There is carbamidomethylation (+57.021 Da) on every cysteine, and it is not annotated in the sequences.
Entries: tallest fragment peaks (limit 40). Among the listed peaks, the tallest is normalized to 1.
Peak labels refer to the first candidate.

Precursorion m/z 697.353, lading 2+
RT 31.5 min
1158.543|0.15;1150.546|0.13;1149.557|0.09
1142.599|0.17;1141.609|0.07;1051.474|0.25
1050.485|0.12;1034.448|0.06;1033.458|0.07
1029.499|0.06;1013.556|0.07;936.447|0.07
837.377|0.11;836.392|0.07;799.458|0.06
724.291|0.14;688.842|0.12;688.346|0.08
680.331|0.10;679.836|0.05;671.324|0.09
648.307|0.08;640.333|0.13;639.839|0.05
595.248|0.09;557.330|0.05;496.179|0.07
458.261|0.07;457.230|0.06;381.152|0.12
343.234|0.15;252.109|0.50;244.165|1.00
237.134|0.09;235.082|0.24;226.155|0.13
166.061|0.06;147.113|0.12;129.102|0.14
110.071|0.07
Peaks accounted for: 110.071: H immonium, 129.102: y1-H2O, 147.113: y1, 226.155: y2-H2O, 235.082: b2-NH3, 244.165: y2, 252.109: b2, 343.234: y3, 381.152: b3, 457.230: internal N[Deamidated]VEL, 458.261: y4, 496.179: b4, 557.330: y5, 595.248: b5, 640.333: y11(2+), 688.346: p-H2O(2+), 688.842: p-NH3(2+), 724.291: b6, 799.458: y7, 837.377: b7, 936.447: b8, 1013.556: y9, 1033.458: b9-H2O, 1034.448: b9-NH3, 1051.474: b9, 1142.599: y10, 1150.546: b10
Sequences that fit:
1. NHEN[Deamidated]VELVDVPK, confident, 99%
Mods: deamidation on N4; Monoisotopic mass: 1392.6885 Da; Matched intensity: 80%; Order not fixed by the main ion series: none

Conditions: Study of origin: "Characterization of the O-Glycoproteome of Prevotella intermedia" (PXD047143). The origin of the sample is Prevotella intermedia ATCC 25611 = DSM 20706. The proteins were cleaved with trypsin. Run on Orbitrap Fusion Lumos.